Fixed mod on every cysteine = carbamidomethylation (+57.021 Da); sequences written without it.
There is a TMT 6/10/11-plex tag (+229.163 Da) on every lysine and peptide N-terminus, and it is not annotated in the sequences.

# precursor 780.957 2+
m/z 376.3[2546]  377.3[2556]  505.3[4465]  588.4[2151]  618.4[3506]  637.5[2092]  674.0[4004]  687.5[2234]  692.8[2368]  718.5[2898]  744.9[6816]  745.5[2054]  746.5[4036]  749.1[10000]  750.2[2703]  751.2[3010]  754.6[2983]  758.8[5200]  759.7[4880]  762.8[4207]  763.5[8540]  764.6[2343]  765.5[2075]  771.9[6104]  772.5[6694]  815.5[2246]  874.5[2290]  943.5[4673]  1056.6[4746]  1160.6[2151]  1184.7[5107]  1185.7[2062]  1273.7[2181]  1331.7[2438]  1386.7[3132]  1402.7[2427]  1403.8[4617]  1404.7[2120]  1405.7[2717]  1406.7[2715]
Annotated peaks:
y6 687.5
y7 +Q 815.5
y8 +Q 943.5
y9 +I 1056.6
y10 +Q 1184.7
b1 +F 377.3
b2 +Q 505.3
b3 +I 618.4
b4 +Q 746.5
b5 +Q 874.5
b8 +TAN 1160.6
b9 +I 1273.7
b10 +L 1386.7
a4 718.5
p-18^2 771.9
y10 13C 1185.7
What it could be: {"FQIQQTANILR": "confident"}
PTMs: only the fixed ones | Calculated mass: 1559.8987 Da | Matched intensity: 37% | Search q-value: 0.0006 | Source protein: Nesprin-1 (Syne1, Q6ZWR6) | Measured neutral mass: 1559.899 Da | Order not shown by the fragments: T6-N8

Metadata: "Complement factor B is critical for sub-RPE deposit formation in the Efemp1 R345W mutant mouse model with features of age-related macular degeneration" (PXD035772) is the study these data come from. The sample was prepared from Mus musculus. Digested with trypsin. The measurements used Orbitrap Fusion Lumos as the mass spectrometer and CID for fragmentation. Expect fragment mass errors of up to 0.5 m/z.